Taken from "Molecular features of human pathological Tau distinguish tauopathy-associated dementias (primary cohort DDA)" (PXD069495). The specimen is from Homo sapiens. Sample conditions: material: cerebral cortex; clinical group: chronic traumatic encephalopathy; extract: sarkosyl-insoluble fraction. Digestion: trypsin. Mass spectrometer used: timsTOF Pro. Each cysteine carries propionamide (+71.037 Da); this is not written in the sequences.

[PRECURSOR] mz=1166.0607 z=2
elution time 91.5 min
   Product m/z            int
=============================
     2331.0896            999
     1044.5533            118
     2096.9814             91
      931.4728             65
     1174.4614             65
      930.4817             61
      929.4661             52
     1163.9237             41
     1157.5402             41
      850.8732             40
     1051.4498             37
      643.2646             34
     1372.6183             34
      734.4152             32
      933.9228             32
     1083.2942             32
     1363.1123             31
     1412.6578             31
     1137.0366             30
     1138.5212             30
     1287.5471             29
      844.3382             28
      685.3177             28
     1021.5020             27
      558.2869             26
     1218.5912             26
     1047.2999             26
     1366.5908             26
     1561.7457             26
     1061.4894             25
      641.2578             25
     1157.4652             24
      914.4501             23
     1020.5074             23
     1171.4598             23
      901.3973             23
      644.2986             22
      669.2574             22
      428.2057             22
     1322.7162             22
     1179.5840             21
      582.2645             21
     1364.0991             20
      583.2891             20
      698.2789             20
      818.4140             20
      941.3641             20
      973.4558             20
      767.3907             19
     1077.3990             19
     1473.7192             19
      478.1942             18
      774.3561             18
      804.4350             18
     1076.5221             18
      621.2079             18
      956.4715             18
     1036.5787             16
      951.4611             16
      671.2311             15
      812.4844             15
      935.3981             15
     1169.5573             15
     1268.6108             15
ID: YAGYGEGFDDVIIQGDLEELK (prob. 90%)
Modifications: none
Molecular formula: C105H155N23O37
Error: +4.9 ppm
From protein: Apoptosis-inducing factor 3 (AIFM3, Q96NN9)
Protein positions: 524-544
Taxon: Homo sapiens
Observed mass: 2330.107 Da
Ions assigned:
- 641.2578: b6
- 698.2789: b7
- 914.4501: y8-NH3
- 931.4728: y8
- 1020.5074: y18++
- 1044.5533: y9
- 1157.5402: prec-NH3++
- 1174.4614: b11
- 1287.5471: b12
- 2096.9814: y19
- 2331.0896: prec